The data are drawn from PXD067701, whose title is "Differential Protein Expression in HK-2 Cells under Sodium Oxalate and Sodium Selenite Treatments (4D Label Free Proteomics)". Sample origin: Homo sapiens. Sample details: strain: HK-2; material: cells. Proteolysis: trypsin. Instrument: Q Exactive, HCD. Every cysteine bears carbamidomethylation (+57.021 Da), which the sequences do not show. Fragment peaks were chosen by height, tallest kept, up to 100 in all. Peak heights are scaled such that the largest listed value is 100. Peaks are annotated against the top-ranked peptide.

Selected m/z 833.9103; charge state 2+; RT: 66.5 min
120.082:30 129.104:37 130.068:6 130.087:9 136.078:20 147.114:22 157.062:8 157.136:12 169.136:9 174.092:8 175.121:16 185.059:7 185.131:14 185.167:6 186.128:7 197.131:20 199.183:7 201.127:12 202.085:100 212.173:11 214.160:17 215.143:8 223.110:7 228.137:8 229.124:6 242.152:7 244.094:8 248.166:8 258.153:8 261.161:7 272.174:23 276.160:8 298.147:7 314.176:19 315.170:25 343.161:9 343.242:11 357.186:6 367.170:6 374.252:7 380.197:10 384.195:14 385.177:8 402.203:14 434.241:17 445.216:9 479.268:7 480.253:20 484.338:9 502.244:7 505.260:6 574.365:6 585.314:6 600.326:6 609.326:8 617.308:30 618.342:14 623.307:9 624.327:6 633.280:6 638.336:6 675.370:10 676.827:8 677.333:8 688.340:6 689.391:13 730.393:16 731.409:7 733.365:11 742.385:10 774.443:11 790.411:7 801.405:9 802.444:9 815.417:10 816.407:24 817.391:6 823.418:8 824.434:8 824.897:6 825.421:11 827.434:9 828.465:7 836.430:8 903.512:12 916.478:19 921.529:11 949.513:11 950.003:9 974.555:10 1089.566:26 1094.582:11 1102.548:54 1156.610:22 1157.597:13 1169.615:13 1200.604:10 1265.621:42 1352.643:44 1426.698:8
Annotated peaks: y1 147.114, y2 276.160, y4 480.253, y5 617.308, y6 730.393, y7 916.478, y9 1102.548, y10 1265.621, y11 1352.643, y11^2 676.827, y12^2 733.365, b2 202.085, b3 315.170, b4 402.203, y1-H2O 129.104, y1-NH3 130.087, y2-H2O 258.153, b2-NH3 185.059, b3-NH3 298.147, b4-H2O 384.195, b4-NH3 385.177, a2 174.092, p-H2O^2 824.897, imm F 120.082, imm Y 136.078, y11^2 isotope 677.333
Suggested sequence: SNLSYGEWLHGFEK
ID confidence: 0.99
Explained intensity: 43% | Bonds covered: 10 of 13 | Protein: Kinectin (KTN1, Q86UP2) | Position in protein: 1087-1100 | Organism: Homo sapiens | Precursor neutral mass: 1665.806 Da | Cleavage: one end was not made by the enzyme